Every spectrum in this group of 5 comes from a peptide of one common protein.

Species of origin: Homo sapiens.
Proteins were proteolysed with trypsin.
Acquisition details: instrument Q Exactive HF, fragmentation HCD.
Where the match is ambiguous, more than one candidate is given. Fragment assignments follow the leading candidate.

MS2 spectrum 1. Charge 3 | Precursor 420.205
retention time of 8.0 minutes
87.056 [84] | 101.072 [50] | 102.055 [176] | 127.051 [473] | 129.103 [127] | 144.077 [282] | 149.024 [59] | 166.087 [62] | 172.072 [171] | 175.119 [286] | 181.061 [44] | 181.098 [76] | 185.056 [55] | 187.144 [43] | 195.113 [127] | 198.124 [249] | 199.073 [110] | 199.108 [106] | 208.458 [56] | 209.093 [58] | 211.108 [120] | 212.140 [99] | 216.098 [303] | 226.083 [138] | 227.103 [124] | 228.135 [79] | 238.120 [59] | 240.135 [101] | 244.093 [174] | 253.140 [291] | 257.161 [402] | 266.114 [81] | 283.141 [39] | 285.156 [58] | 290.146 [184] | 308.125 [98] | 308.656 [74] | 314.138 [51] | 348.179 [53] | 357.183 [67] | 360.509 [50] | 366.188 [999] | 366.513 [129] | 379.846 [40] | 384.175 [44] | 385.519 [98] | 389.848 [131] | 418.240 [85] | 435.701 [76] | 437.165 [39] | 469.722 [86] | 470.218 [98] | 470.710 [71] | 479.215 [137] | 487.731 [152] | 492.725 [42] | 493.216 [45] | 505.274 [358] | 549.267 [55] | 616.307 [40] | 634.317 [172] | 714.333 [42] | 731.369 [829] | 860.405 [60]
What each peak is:
366.188 → y6^2
731.369 → y6
257.161 → a2
505.274 → y4
216.098 → int NE-CO
253.140 → y4^2
175.119 → y1
144.077 → a1
290.146 → y2
102.055 → Imm-E
244.093 → int NE
634.317 → y5
172.072 → b1
487.731 → y8^2
226.083 → int NE-H2O
479.215 → y8-NH3^2
227.103 → int EP
199.108 → int EP-CO
418.240 → y3
87.056 → Imm-N
228.135 → int LN
308.656 → y5-H2O^2
357.183 → y6-H2O^2
860.405 → y7
209.093 → int EP-H2O
285.156 → b2
314.138 → int PES
616.307 → y5-H2O
First choice: [Carbamidomethyl]-NLNEPESKDR - good, 90%

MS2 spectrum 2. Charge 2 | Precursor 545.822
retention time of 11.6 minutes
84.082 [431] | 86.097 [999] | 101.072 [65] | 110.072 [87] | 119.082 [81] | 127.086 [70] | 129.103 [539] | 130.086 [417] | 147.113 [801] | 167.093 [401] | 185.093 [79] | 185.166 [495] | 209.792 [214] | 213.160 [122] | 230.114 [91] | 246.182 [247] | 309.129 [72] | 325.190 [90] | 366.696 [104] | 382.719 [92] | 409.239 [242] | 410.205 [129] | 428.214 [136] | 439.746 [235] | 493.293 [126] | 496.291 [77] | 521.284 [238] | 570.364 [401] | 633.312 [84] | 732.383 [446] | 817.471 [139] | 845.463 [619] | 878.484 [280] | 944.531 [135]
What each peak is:
86.097 → Imm-L/I
147.113 → y1
845.463 → b7
129.103 → y1-H2O
185.166 → a2
732.383 → b6
84.082 → Imm-K-NH3
130.086 → y1-NH3
570.364 → y5
878.484 → y7
246.182 → y2
521.284 → b4
439.746 → y7^2
817.471 → a7
944.531 → b8
213.160 → b2
366.696 → b6^2
382.719 → y6^2
325.190 → int PNI
110.072 → Imm-H
496.291 → y8^2
309.129 → int NH[Carbamidomethyl]
First choice: VLNH[Carbamidomethyl]PNIVK - good, 90%

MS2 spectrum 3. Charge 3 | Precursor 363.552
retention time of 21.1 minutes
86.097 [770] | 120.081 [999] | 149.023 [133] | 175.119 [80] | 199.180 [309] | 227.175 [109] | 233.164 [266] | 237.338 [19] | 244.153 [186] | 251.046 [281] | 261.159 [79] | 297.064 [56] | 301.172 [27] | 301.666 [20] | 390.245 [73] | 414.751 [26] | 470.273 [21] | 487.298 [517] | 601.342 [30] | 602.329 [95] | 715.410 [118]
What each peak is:
120.081 → Imm-F
86.097 → Imm-L/I
487.298 → y4
199.180 → int LI-CO
233.164 → a2
244.153 → y4^2
715.410 → y6
227.175 → int LI
602.329 → y5
175.119 → y1
261.159 → b2
390.245 → y3
414.751 → y7^2
470.273 → y4-NH3
301.666 → y5^2
First choice: FLILN[Deamidated]PSKR - firm, 98%

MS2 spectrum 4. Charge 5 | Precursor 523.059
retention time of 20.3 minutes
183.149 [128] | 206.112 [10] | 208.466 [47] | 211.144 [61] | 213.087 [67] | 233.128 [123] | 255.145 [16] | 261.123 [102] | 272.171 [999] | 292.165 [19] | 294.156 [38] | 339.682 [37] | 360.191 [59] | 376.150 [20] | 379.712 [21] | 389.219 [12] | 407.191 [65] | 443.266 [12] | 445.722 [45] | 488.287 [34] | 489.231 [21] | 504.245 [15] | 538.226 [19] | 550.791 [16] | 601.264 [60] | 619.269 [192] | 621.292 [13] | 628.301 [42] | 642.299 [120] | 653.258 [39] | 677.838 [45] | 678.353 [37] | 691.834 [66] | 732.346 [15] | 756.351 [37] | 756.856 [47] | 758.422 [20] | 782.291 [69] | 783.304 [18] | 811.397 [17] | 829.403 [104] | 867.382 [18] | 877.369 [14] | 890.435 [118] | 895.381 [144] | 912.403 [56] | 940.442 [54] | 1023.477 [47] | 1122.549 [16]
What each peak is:
272.171 → y2
619.269 → int PDYKD
895.381 → b8
183.149 → int PL-CO
233.128 → int PY-CO
642.299 → b11^2
890.435 → y7
261.123 → int PY
782.291 → b7
213.087 → int PD
691.834 → b12^2
407.191 → int DYK
211.144 → int PL
360.191 → int PYV
1023.477 → b9
756.856 → b13^2 13C
445.722 → y7^2
653.258 → b6
294.156 → b3
756.351 → b13^2
678.353 → y5
339.682 → y5^2
488.287 → int KPYV
489.231 → int PYVE
376.150 → int PDY
292.165 → int YK
538.226 → b5
867.382 → a8
255.145 → y2-NH3
550.791 → y9^2
504.245 → int PDYK
877.369 → b8-H2O
389.219 → int KPY
First choice: VGHEDDELKPYVEPLPDYKDPR - firm, 99%

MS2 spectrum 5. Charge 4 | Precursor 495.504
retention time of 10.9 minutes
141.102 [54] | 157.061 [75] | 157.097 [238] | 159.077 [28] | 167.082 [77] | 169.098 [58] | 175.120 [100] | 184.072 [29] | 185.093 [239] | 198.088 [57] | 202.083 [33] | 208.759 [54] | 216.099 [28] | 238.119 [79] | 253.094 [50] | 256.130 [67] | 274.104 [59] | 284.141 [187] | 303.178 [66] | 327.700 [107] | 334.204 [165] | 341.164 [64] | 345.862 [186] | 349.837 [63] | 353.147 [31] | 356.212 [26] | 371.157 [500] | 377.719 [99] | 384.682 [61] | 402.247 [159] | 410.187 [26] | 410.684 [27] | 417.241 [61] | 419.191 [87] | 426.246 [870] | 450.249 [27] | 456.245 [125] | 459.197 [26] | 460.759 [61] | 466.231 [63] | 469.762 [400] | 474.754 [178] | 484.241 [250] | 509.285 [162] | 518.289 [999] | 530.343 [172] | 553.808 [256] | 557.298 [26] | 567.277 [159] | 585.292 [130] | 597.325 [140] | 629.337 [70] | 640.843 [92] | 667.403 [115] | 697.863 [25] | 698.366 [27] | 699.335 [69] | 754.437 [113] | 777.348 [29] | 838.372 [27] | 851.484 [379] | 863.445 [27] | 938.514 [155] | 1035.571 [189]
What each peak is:
518.289 → y9^2
426.246 → y7^2
371.157 → b4
469.762 → y8^2
851.484 → y7
553.808 → y10^2
484.241 → b5
185.093 → b2
157.097 → a2
1035.571 → y9
345.862 → y9^3
530.343 → y4
334.204 → y5^2
509.285 → y9-H2O^2
402.247 → y3
567.277 → b6-H2O
938.514 → y8
597.325 → y11^2
585.292 → b6
456.245 → a5
667.403 → y5
754.437 → y6
175.120 → y1
377.719 → y6^2
640.843 → y12^2
238.119 → b3-H2O
167.082 → b2-H2O
699.335 → b7
256.130 → b3
303.178 → y2
466.231 → b5-H2O
460.759 → y8-H2O^2
417.241 → y7-H2O^2
274.104 → int SAD
169.098 → int AP
198.088 → int TN-H2O
141.102 → int AP-CO
202.083 → int NS
353.147 → b4-H2O
184.072 → int NS-H2O
216.099 → int TN
159.077 → int SA
450.249 → int PSHK
698.366 → y13^2 13C
557.298 → a6
697.863 → y13^2
First choice: PSADLTNSSAPSPSHKVQR - firm, 99%

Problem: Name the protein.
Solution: Serine/threonine-protein kinase MARK2 (MARK2, Q7KZI7).

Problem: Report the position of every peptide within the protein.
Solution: VLNHPNIVK (106-114), FLILNPSKR (284-292), VGHEDDELKPYVEPLPDYKDPR (306-327), PSADLTNSSAPSPSHKVQR (379-397), NLNEPESKDR (655-664).

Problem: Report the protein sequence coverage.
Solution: Sequence coverage: 69/788 residues, 9%.